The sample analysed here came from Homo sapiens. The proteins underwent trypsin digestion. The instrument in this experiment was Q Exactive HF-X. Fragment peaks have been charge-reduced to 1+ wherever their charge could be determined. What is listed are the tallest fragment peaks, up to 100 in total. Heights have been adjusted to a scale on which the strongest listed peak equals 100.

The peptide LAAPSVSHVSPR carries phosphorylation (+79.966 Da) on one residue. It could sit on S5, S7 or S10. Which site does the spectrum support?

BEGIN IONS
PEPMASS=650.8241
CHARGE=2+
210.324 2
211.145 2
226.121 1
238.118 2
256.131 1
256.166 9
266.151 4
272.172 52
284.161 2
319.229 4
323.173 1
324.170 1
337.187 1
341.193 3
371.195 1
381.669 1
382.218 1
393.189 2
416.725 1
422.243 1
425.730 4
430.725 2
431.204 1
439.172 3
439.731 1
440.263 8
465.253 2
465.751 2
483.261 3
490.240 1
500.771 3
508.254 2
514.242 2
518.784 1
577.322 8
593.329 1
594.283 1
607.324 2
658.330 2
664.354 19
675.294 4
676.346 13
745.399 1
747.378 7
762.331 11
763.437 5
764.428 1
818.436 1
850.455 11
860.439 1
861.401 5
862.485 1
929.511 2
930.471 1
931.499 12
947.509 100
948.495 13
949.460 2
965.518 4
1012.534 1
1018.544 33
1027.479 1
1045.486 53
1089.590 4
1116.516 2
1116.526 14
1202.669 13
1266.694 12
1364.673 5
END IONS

The modification must be on S10, not on S7, to fit y_3 at 439.172, y_5 at 675.294 and b_9 at 862.485. The signal assigned to y_5 at 675.294, y_6 at 762.331 and y_7 at 861.401 is compatible with S10 and not with S5. The site is S10, and the peptide is written LAAPSVSHVS(+79.97)PR.

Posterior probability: 99%
Annotation: int(APS-H2O) at 238.118, int(APS) at 256.131, b_3 at 256.166, int(PSV-H2O) at 266.151, y_2 at 272.172, int(PSV) at 284.161, y_3-H3PO4 at 341.193, int(PSVS) at 371.195, y_6++ at 381.669, y_7-H3PO4++ at 382.218, b_5-H2O at 422.243, y_8-H3PO4++ at 425.730, y_7++ at 431.204, y_3 at 439.172, y_4-H3PO4 at 440.263, int(PSVSH) at 508.254, y_9-H2O++ at 514.242, y_5-H3PO4 at 577.322, y_11++ at 594.283, int(PSVSHV) at 607.324, y_6-H3PO4 at 664.354, y_5 at 675.294, b_8-H2O at 745.399, y_6 at 762.331, y_8-H3PO4 at 850.455, y_7 at 861.401, b_9 at 862.485, b_10-H3PO4 at 931.499, y_9-H3PO4 at 947.509, y_10-H3PO4 at 1018.544, y_9-H2O at 1027.479, y_9 at 1045.486, y_11-H3PO4 at 1089.590, y_10 at 1116.516